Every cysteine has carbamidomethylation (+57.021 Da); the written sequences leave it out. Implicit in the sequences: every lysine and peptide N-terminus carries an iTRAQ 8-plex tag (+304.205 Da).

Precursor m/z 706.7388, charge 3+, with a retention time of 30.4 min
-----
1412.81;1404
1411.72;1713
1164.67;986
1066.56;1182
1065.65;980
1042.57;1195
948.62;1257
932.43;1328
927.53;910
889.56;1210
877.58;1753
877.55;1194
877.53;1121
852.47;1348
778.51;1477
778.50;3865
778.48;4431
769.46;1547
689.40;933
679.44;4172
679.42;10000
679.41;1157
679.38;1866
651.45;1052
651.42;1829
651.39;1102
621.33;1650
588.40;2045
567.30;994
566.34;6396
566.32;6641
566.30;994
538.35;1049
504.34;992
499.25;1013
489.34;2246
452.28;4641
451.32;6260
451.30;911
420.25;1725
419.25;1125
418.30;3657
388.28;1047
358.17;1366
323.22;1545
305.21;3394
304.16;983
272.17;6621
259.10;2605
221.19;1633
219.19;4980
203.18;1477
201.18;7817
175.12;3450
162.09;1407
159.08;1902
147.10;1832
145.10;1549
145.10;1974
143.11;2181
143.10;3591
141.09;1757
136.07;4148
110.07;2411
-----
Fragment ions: y1 (451.32), y4 (769.46), y6 (927.53), y7 (1042.57), y9^2+ (621.33), b1 (452.28), b2 (566.32), b3 (679.41), b4 (778.48), b5 (877.55), y5-18 (852.47), a3 (651.42)
Best match: FNLVVAQDGTGNFK [confident, 99%]
Bonds covered: 9 of 13; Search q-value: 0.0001

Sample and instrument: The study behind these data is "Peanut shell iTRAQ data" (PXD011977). Sample: Arachis hypogaea. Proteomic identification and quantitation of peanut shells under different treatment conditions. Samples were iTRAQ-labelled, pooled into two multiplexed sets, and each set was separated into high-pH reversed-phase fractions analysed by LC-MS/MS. Recorded for this sample: run type: fraction series; material: shell; extract: high-pH reversed-phase peptide fraction; itraq channels: mixed treatment conditions. Protein digestion was performed with trypsin. The mass spectrometer used for acquisition was TripleTOF 5600.